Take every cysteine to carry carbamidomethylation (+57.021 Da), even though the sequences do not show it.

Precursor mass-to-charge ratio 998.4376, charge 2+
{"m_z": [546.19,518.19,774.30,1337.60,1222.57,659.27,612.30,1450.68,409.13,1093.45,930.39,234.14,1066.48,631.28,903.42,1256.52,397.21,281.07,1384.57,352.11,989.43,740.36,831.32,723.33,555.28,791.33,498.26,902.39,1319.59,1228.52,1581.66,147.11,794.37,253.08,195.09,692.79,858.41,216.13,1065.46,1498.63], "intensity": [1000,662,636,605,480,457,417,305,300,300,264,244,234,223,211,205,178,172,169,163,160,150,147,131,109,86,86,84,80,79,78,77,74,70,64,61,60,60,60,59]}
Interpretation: [+26.0157]-SQSSGLCHCGRGAGGWHR 35%; alternatively something unlisted 65%
Annotation:
498.26  y(3)
555.28  y(4)
612.30  y(5)
740.36  y(7)
1256.52  b(11)
1384.57  b(13)
692.79  b(13)^2+
1498.63  b(15)
723.33  y(7)-NH3
989.43  prec-H2O^2+

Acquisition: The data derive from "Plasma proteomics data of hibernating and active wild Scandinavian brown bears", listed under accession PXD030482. Source organism: Ursus arctos arctos. Sample details: material: blood plasma (EDTA); extract: 50K MWCO filter permeate. enzyme=trypsin. Instrument: Q Exactive HF, HCD.